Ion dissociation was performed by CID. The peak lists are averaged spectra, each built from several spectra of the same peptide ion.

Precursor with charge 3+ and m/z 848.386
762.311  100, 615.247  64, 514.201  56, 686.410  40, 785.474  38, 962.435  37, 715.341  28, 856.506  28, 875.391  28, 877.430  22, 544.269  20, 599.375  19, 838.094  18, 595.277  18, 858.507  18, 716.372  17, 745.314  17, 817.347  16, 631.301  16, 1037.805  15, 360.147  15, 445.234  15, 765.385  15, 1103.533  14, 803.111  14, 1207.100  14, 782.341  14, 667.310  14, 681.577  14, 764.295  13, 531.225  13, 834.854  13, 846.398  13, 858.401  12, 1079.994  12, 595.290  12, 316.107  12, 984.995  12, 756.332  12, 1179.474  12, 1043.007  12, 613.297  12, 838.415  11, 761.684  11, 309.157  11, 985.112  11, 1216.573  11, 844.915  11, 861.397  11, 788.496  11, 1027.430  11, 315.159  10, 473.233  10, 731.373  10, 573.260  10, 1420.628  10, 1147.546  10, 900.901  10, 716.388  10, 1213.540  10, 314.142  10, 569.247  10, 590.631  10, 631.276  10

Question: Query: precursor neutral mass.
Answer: Take the m/z, subtract 1.00728, multiply what remains by 3, and you get 2542.136 Da.

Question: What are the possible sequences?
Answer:
* IMDIASTEAGNIDSYSIFTPTC[+57.0215]H, probability 99%

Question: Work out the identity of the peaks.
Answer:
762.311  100 y6, 615.247  64 y5, 514.201  56 y4, 686.410  40 ?, 785.474  38 ?, 962.435  37 y8, 715.341  28 ?, 856.506  28 ?, 875.391  28 y7, 877.430  22 ?, 544.269  20 b5, 599.375  19 ?, 838.094  18 ?, 595.277  18 ?, 858.507  18 ?, 716.372  17 ?, 745.314  17 ?, 817.347  16 ?, 631.301  16 b6, 1037.805  15 ?, 360.147  15 b3, 445.234  15 ?, 765.385  15 ?, 1103.533  14 ?, 803.111  14 ?, 1207.100  14 ?, 782.341  14 ?, 667.310  14 ?, 681.577  14 ?, 764.295  13 ?, 531.225  13 ?, 834.854  13 ?, 846.398  13 ?, 858.401  12 ?, 1079.994  12 ?, 595.290  12 ?, 316.107  12 y2, 984.995  12 ?, 756.332  12 ?, 1179.474  12 ?, 1043.007  12 ?, 613.297  12 b6-H2O, 838.415  11 ?, 761.684  11 ?, 309.157  11 ?, 985.112  11 ?, 1216.573  11 b12, 844.915  11 ?, 861.397  11 b8, 788.496  11 ?, 1027.430  11 y19-NH3++, 315.159  10 ?, 473.233  10 b4, 731.373  10 ?, 573.260  10 ?, 1420.628  10 ?, 1147.546  10 ?, 900.901  10 ?, 716.388  10 ?, 1213.540  10 ?, 314.142  10 ?, 569.247  10 ?, 590.631  10 ?, 631.276  10 ?